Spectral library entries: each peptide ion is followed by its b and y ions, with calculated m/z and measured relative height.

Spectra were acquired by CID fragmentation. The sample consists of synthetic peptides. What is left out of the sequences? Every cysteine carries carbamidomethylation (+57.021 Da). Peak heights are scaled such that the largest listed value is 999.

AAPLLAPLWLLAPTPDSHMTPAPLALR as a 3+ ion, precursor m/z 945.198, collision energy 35
353.218: 16 b4, 466.302: 63 b5
537.340: 143 b6, 703.366: 16 y13 2+
737.467: 16 y7, 802.417: 174 y15 2+
838.515: 270 y8, 894.477: 95 y17 2+
933.556: 32 b9, 1044.059: 79 y19 2+
1046.640: 48 b10, 1097.590: 16 b21 2+
1149.127: 999 y21 2+, 1159.724: 79 b11
1184.646: 539 y22 2+, 1230.761: 95 b12
1241.188: 222 y23 2+, 1346.256: 32 y25 2+

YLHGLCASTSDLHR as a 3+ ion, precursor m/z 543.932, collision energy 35
175.119: 60 y1, 213.135: 30 y3 2+
270.648: 10 y4 2+, 277.155: 40 b2
312.178: 50 y2, 314.164: 60 y5 2+
364.688: 80 y6 2+, 372.679: 20 b6 2+
408.204: 70 y7 2+, 414.214: 120 b3
425.262: 120 y3, 443.723: 50 y8 2+
451.713: 999 b8 2+, 471.235: 30 b4
502.237: 30 b9 2+, 523.738: 90 y9 2+
540.289: 20 y4, 580.280: 30 y10 2+
584.319: 20 b5, 603.266: 40 b11 2+
608.791: 260 y11 2+, 627.321: 220 y5
659.808: 40 b12 2+, 677.320: 649 y12 2+
728.369: 210 y6, 733.862: 10 y13 2+
744.350: 30 b6, 815.387: 140 b7
886.438: 20 y8, 902.419: 40 b8

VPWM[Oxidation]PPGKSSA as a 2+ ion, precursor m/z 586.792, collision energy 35
197.128: 40 b2, 264.119: 50 y3
383.208: 70 b3, 392.214: 40 y4
395.692: 10 y8 2+, 449.235: 20 y5
455.236: 40 b8 2+, 488.731: 150 y9 2+
498.752: 140 b9 2+, 530.243: 519 b4
537.258: 809 y10 2+, 542.268: 220 b10 2+
546.288: 70 y6, 627.296: 10 b5
643.341: 999 y7, 781.370: 10 b7
790.376: 150 y8, 909.465: 120 b8
976.456: 70 y9, 996.497: 10 b9
1073.508: 20 y10

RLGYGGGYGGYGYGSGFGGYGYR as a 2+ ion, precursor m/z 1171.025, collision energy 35
395.204: 61 y3, 490.277: 121 b4
547.299: 91 b5, 551.259: 61 b11 2+
558.267: 121 y4, 579.770: 151 b12 2+
604.320: 151 b6, 615.289: 212 y5
620.773: 61 y12 2+, 661.342: 151 b7
672.310: 484 y6, 689.812: 30 b14 2+
702.304: 61 y13 2+, 730.815: 30 y14 2+
733.328: 61 b15 2+, 759.326: 61 y15 2+
761.839: 91 b16 2+, 819.378: 303 y7
824.405: 424 b8, 840.857: 61 y16 2+
863.884: 30 b18 2+, 869.368: 30 y17 2+
876.400: 666 y8, 881.426: 424 b9
892.395: 61 b19 2+, 897.879: 61 y18 2+
926.390: 182 y19 2+, 938.448: 454 b10
963.432: 394 y9, 973.926: 121 b20 2+
1002.437: 182 b21 2+, 1007.921: 121 y20 2+
1020.453: 787 y10, 1036.432: 61 y21 2+
1083.969: 363 b22 2+, 1092.974: 91 y22 2+
1101.511: 757 b11, 1158.533: 363 b12
1183.517: 272 y11, 1240.538: 726 y12
1321.596: 999 b13, 1378.617: 515 b14
1403.601: 394 y13, 1460.623: 424 y14
1465.650: 484 b15, 1517.644: 757 y15
1522.671: 545 b16, 1669.739: 575 b17
1680.708: 242 y16, 1726.761: 424 b18
1737.729: 212 y17, 1783.782: 363 b19
1794.751: 242 y18, 1851.772: 424 y19
1946.846: 303 b20

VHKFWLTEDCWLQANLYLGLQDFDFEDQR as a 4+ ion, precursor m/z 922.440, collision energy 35
303.178: 90 y2, 405.175: 20 y6 2+
406.234: 10 b6 2+, 418.204: 100 y3
439.541: 20 b10 3+, 456.758: 20 b7 2+
478.709: 40 y7 2+, 512.298: 40 b4
521.279: 10 b8 2+, 536.223: 40 y8 2+
539.262: 20 b12 3+, 547.247: 200 y4
578.793: 30 b9 2+, 600.252: 110 y9 2+
605.628: 30 b14 3+, 643.642: 40 b15 3+
656.794: 50 y10 2+, 658.808: 60 b10 2+
681.337: 150 b16 3+, 685.305: 60 y11 2+
694.315: 380 y5, 698.377: 60 b5
735.691: 80 b17 3+, 741.847: 70 y12 2+
751.848: 60 b11 2+, 773.386: 80 b18 3+
792.393: 340 b19 3+, 808.390: 230 b12 2+
809.342: 649 y6, 811.461: 110 b6
823.378: 80 y13 2+, 830.088: 480 b20 3+
872.419: 140 b13 2+, 872.774: 500 b21 3+
879.920: 120 y14 2+, 907.938: 160 b14 2+
911.116: 270 b22 3+, 912.509: 130 b7
936.942: 30 y15 2+, 956.411: 390 y7
960.139: 230 b23 3+, 964.959: 160 b15 2+
972.460: 40 y16 2+, 998.481: 519 b24 3+
1021.501: 370 b16 2+, 1036.490: 80 y17 2+
1041.552: 90 b8, 1047.504: 360 b25 3+
1071.438: 629 y8, 1090.518: 490 b26 3+
1093.032: 70 y18 2+, 1103.033: 490 b17 2+
1128.860: 180 b27 3+, 1150.875: 70 y27 3+
1156.579: 80 b9, 1159.575: 669 b18 2+
1171.547: 80 b28 3+, 1186.071: 40 y19 2+
1188.086: 999 b19 2+, 1196.561: 60 y28 3+
1199.496: 310 y9, 1244.628: 519 b20 2+
1266.087: 20 y20 2+, 1308.657: 140 b21 2+
1312.580: 50 y10, 1316.609: 20 b10
1323.600: 20 y21 2+, 1366.171: 220 b22 2+
1369.602: 70 y11, 1439.705: 30 b23 2+
1482.686: 40 y12, 1497.218: 30 b24 2+
1502.688: 20 b11, 1615.773: 10 b12

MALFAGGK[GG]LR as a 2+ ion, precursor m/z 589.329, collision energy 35
175.119: 60 y1, 203.085: 120 b2
288.203: 110 y2, 316.169: 350 b3
358.214: 20 y6 2+, 431.748: 100 y7 2+
445.731: 10 b8 2+, 463.237: 140 b4
488.290: 490 y8 2+, 502.273: 10 b9 2+
523.809: 120 y9 2+, 530.341: 90 y3
534.274: 270 b5, 644.384: 999 y5
648.317: 30 b7, 715.421: 829 y6
862.489: 500 y7, 890.455: 90 b8
975.573: 110 y8, 1003.539: 110 b9
1046.611: 20 y9

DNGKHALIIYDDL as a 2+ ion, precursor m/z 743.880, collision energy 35
230.077: 53 b2, 247.129: 53 y2
481.775: 105 b9 2+, 525.219: 263 y4
563.306: 158 b10 2+, 620.820: 579 b11 2+
623.290: 105 b6, 629.346: 105 y11 2+
638.303: 368 y5, 678.333: 999 b12 2+
686.367: 368 y12 2+, 736.374: 105 b7
849.458: 683 b8, 962.542: 683 b9
1125.605: 105 b10

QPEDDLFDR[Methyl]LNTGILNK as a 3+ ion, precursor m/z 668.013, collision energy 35
226.119: 30 b2, 244.166: 40 y4 2+
261.156: 70 y2, 272.676: 30 y5 2+
323.200: 20 y6 2+, 355.161: 10 b3
374.240: 110 y3, 380.222: 40 y7 2+
436.764: 20 y8 2+, 470.188: 20 b4
487.324: 60 y4, 521.822: 350 y9 2+
544.345: 240 y5, 579.336: 410 y10 2+
585.215: 40 b5, 622.301: 40 b10 2+
645.393: 330 y6, 652.870: 999 y11 2+
698.299: 10 b6, 709.412: 699 y12 2+
729.847: 10 b12 2+, 758.357: 180 b13 2+
759.436: 260 y7, 766.925: 320 y13 2+
814.899: 30 b14 2+, 824.439: 270 y14 2+
845.368: 20 b7, 871.441: 200 b15 2+
872.520: 140 y8, 888.960: 909 y15 2+
928.463: 40 b16 2+, 937.486: 20 y16 2+
1130.511: 10 b9